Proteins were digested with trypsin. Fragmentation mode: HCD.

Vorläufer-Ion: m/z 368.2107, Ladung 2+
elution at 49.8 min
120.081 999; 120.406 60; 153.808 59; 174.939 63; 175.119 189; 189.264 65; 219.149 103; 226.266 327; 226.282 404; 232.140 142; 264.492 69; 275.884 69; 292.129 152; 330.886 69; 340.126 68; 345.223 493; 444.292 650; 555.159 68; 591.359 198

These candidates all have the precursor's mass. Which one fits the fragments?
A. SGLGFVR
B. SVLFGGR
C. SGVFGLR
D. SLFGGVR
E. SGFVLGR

E, i.e. SGFVLGR.

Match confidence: 99%
Explained peaks:
m/z 175.119: y1
m/z 232.140: y2
m/z 345.223: y3
m/z 444.292: y4
m/z 591.359: y5
m/z 292.129: b3
m/z 120.081: immonium F